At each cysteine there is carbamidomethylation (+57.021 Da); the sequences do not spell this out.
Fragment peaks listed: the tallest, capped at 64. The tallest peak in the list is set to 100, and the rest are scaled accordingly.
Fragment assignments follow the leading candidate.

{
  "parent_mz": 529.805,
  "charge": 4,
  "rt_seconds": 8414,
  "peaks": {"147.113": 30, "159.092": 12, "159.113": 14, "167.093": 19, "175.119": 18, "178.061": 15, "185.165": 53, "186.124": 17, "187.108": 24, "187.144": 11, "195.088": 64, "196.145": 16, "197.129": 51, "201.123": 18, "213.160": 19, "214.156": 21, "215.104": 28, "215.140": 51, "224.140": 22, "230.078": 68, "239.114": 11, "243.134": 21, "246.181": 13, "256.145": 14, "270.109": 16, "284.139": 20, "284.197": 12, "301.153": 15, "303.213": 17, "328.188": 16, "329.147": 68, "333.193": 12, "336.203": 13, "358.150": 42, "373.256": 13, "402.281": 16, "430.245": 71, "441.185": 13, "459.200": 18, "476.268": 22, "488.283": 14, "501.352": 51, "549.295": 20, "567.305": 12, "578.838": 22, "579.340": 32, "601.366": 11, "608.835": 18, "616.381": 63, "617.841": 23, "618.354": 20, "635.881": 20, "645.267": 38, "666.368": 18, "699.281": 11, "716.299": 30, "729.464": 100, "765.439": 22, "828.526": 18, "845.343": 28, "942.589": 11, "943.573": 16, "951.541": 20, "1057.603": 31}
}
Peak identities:
147.113  y1
159.092  Imm-W
214.156  a2
224.140  b2-H2O
333.193  y2
430.245  y3
476.268  y8^2
549.295  y4-H2O
567.305  y4
617.841  b11-H2O^2
666.368  y5
765.439  y6
951.541  y8
Candidate: QLITELRDPVSVVVHPWK
Confidence: highly likely
Modified residues: none; Molecular formula: C98H158N26O26; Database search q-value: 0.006; Source protein: Low-density lipoprotein receptor-related protein (lrp-1, Q04833); Position in protein: 841-858; Species: Caenorhabditis elegans; Precursor neutral mass: 2115.191 Da; Order taken from the database: Q1-V10, S11-V12
Probable second peptide in the scan: GHYTEGAELVDNVLDVVRK (4+), giving b2 195.088, y2 303.213, b3 358.150, y3 402.281, b4 459.200, y4 501.352, y5 616.381, b6 645.267, b7 716.299, y6 729.464, y7 828.526, b8 845.343, y9 1057.603

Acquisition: Species listed for the study: Caenorhabditis elegans and Homo sapiens. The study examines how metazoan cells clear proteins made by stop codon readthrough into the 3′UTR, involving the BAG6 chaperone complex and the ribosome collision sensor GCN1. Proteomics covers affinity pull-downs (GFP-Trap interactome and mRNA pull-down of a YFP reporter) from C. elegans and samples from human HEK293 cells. Enzymatic digestion was performed using trypsin. Instrument: Q Exactive HF; fragmentation: HCD.